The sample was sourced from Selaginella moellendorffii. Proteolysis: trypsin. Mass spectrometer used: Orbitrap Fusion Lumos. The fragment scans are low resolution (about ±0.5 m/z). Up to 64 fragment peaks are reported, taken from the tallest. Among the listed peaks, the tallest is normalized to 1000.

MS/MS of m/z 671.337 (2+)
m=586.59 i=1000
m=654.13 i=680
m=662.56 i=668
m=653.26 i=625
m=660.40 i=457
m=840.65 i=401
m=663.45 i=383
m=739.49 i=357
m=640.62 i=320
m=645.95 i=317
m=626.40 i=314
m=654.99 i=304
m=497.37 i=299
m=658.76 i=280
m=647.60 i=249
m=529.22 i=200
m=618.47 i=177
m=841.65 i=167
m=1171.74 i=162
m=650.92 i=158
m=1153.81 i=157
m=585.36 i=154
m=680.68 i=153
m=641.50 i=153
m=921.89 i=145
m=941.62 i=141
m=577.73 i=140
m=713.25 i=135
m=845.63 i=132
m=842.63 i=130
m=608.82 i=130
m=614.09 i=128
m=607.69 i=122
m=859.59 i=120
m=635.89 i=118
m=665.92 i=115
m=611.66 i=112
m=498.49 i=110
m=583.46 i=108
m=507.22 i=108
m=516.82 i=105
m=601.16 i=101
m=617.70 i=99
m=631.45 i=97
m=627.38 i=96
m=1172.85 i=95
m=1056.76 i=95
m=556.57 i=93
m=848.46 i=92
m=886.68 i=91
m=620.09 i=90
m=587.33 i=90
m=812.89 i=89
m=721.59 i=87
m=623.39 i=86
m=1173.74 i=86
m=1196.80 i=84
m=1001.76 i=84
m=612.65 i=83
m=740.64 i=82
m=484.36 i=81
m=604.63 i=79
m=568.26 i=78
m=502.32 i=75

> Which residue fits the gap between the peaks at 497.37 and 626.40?
Delta = 129.03; match: glutamate (E) (residue mass 129.04).

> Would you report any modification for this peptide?
None to report.

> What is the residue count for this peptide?
Its length is 13 residues.

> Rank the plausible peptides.
AVDDTTLEVGGHK (99%)

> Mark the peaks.
b5-H2O 484.36 | y5 497.37 | y5 isotope 498.49 | b5 502.32 | b6-H2O 585.36 | y11 2+ 586.59 | y6 626.40 | y6 isotope 627.38 | y12 2+ 635.89 | parent-H2O 2+ 662.56 | y7 739.49 | y7 isotope 740.64 | y8 840.65 | y8 isotope 841.65 | y9 941.62 | y11 1171.74 | y11 isotope 1172.85